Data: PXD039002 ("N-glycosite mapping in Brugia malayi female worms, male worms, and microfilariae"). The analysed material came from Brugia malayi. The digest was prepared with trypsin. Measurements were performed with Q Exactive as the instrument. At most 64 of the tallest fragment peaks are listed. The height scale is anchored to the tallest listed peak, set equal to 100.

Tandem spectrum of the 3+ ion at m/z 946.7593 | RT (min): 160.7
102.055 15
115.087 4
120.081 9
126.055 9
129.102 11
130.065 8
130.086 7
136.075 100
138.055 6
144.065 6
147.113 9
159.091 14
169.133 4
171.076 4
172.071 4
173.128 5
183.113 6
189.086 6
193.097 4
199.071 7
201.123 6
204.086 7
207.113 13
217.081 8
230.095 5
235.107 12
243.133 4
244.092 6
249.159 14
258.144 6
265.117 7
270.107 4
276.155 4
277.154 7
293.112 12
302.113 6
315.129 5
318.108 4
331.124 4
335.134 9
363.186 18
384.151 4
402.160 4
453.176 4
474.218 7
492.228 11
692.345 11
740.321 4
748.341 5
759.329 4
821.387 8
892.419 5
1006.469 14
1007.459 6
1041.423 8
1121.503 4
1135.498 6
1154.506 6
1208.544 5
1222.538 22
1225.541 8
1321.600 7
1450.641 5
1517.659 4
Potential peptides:
  IYNGYEDWIAYEVSENAESLESEK: 0.99
PTMs: none
Calculated monoisotopic mass: 2837.2556 Da
Share of listed intensity explained: 81%
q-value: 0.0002
Protein match: Bm5053 (Bm5053, A0A0H5SEQ6)
Residues: 235-258
Species: Brugia malayi
Residues the ladder does not order: I1-Y2, N3-E6, D7-W8, S19-L20
Labelled peaks:
- 136.08: imm(Y)
- 1222.54: y11
- 363.19: y3
- 102.06: imm(E)
- 159.09: imm(W)
- 249.16: a2
- 1006.47: y9
- 207.11: int. AY-CO
- 293.11: int. YE
- 235.11: int. AY
- 129.10: y1-H2O
- 692.35: y6
- 492.23: y4
- 335.13: int. YNG
- 147.11: y1
- 217.08: int. SE
- 1041.42: b8
- 1225.54: b10
- 821.39: y7
- 1321.60: y12
- 130.09: y1-NH3
- 277.15: b2
- 199.07: int. SE-H2O
- 265.12: int. YE-CO
- 474.22: y4-H2O
- 302.11: int. DW
- 258.14: y2-H2O
- 1154.51: b9
- 189.09: int. SE-CO
- 1135.50: y10
- 183.11: int. SL-H2O
- 201.12: int. SL
- 244.09: int. EN
- 173.13: int. SL-CO
- 892.42: y8
- 315.13: int. ENA
- 1450.64: y13
- 1517.66: b12
- 276.16: y2
- 243.13: int. LE
- 331.12: int. SEN
- 172.07: int. NG
- 402.16: int. SENA
- 740.32: b6